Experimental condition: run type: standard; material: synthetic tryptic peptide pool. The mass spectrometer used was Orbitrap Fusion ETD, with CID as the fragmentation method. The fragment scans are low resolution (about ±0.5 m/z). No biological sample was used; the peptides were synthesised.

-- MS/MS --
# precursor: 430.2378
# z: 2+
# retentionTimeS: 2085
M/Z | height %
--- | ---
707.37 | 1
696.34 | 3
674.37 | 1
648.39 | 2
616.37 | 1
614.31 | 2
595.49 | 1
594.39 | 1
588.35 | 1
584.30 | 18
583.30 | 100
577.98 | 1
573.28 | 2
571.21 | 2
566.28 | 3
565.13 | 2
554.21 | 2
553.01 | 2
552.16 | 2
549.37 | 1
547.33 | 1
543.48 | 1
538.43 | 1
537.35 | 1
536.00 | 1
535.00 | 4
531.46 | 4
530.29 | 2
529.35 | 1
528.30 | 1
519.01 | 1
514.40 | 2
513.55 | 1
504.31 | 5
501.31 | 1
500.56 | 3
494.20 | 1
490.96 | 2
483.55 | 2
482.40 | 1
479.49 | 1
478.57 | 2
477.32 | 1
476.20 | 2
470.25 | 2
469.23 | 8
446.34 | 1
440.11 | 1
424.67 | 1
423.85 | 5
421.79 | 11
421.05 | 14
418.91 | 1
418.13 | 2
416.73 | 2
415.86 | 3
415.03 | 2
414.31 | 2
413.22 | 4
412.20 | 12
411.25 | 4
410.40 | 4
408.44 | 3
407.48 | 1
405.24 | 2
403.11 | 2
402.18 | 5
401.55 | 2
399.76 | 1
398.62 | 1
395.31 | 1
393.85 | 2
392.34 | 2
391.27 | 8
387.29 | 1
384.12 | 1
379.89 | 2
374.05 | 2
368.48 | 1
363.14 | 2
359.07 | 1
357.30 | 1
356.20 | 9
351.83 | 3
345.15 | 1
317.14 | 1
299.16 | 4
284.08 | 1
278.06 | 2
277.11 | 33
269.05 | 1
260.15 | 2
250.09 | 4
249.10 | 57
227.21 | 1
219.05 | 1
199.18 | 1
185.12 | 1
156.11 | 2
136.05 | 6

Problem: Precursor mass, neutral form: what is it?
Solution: Computed: 858.461 Da. Method: (m/z − 1.00728) × 2.

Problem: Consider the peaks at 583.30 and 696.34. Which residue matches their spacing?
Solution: They sit 113.04 apart, and that matches leucine or isoleucine (L/I) (residue mass 113.08).

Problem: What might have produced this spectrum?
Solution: YINLSLH, probability 0.99

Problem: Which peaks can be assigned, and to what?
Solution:
- y5+, 583.30
- a2+, 249.10
- b2+, 277.11
- y5+ isotope, 584.30
- precursor-H2O++, 421.05
- y3+, 356.20
- y4+, 469.23
- b3+, 391.27
- b4+, 504.31
- y5-NH3+, 566.28
- y6+, 696.34
- b3+ isotope, 392.34
- y4+ isotope, 470.25
- y3+ isotope, 357.30

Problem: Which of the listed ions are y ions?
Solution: y3, y4, y5 and y6.

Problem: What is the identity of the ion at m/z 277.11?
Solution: m/z 277.11 corresponds to b2+, i.e. the first 2 residues (YI), charge 1+.

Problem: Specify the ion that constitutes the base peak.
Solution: mz=583.30; ion=y5+; description=the last 5 residues (NLSLH), charge 1+

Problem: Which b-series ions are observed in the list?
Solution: b2, b3 and b4.